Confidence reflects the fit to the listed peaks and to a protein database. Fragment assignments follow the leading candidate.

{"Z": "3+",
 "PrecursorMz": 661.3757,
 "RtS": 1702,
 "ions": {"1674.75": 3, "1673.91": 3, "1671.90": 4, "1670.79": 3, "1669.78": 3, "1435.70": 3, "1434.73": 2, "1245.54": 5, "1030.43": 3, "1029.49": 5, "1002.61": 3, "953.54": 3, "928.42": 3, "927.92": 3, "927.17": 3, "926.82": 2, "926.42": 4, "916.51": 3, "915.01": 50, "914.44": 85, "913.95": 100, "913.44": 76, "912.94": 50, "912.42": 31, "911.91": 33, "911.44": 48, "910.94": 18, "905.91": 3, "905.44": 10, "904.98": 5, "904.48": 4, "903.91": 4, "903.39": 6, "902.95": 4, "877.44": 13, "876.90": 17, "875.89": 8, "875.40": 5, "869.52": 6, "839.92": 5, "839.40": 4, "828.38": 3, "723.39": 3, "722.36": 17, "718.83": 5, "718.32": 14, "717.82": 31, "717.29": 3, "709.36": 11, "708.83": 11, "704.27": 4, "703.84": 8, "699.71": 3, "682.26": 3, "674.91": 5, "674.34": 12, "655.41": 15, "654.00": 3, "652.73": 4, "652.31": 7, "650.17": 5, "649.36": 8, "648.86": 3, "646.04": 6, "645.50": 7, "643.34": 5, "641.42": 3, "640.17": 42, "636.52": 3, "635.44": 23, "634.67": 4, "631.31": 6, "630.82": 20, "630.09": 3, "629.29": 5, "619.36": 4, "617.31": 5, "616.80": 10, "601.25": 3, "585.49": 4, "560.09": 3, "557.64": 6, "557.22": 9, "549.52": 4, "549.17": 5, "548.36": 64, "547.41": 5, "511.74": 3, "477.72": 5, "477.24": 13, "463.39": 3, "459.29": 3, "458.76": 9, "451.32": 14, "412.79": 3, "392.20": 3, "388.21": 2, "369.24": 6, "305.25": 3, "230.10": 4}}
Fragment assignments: y2 (548.36), b7++ (717.82), y3 (635.44), b5++ (630.82), y4 (722.36), prec-H2O+++ (655.41), y1 (451.32), b3++ (477.24), b6++ (674.34), b7-H2O++ (708.83), b4++ (557.22), y5 (869.52), y6 (1029.49), y8 (1245.54), y2 iso1 (549.17), y4 iso1 (723.39), y3 iso1 (636.52), b3 (953.54), y6 iso1 (1030.43), b7 (1434.73)
Best candidate: (+304.21)-K(+304.21)SEC(+57.02)FSSPK(+304.21)
Posterior probability: 0.99
Mods: a TMTpro tag on the N-terminus, a TMTpro tag on K1, carbamidomethylation on C4 and a TMTpro tag on K9
Theoretical neutral mass: 1981.1124 Da
Precursor mass error: -3.6 ppm
Matched intensity: 23%
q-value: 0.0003
Source protein: ORC ubiquitin ligase 1 (OBI1, Q5W0B1)
Observed mass: 1981.105 Da

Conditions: The specimen is from Homo sapiens. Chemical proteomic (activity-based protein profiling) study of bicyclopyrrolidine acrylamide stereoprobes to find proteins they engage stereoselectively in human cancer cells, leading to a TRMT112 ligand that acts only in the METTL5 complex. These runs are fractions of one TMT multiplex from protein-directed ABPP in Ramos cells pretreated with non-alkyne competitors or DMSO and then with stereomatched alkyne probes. Proteins were subjected to digestion with trypsin. These are CID spectra. Expect fragment mass errors of up to 0.5 m/z.